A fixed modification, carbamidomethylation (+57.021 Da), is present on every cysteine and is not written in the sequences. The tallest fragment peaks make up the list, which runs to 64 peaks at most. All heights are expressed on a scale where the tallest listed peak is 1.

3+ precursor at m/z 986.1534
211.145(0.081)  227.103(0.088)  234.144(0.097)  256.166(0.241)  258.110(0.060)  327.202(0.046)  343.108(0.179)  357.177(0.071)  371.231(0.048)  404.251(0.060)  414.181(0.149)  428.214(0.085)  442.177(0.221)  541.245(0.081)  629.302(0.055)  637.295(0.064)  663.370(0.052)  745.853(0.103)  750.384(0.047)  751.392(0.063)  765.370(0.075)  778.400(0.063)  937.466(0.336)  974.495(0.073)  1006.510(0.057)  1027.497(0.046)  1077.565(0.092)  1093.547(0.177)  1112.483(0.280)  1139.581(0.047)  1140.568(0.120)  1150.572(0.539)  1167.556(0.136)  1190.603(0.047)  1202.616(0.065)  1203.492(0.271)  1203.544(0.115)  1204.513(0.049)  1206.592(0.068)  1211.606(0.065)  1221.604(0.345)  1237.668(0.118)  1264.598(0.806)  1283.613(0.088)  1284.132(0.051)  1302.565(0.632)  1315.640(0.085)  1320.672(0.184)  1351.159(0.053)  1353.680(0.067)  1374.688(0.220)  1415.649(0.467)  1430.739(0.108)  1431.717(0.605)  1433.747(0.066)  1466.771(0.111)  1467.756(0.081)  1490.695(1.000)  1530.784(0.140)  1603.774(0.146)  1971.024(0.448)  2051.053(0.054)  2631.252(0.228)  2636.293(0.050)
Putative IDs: {"AALAGGTTM[+15.9949]IVDHVIPEPGCSLLEAFDR": 0.90}
PTMs: oxidation on M9 | Calculated mass: 2955.4470 Da | Mass error: -2.9 ppm | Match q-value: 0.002 | Source protein: Dihydropyrimidinase-related protein 3 (dpysl3, Q52PJ5) | Location: 95-122 | Protein's organism: Danio rerio | Measured neutral mass: 2955.438 Da | Order taken from the database: A1-L3, G5-I10, V11-V14, P16-E17, G19-L22, E24-R28
Interpreted peaks: 637.295 [y5], 750.384 [y6], 1167.556 [y10], 1264.598 [y11], 1490.695 [y13], 745.853 [y13(2+)], 1603.774 [y14], 1027.497 [y18(2+)], 1315.640 [y24(2+)], 1351.159 [y25(2+)], 256.166 [b3], 327.202 [b4], 1353.680 [b14], 1466.771 [b15]

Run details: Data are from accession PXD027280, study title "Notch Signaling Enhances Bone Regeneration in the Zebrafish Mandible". Organism: Danio rerio. Recorded for this sample: material: regenerating mandible tissue. The protein sample was treated with trypsin for digestion. Mass spectrometer used: Q Exactive HF. Fragment peaks have been charge-reduced to 1+ wherever their charge could be determined.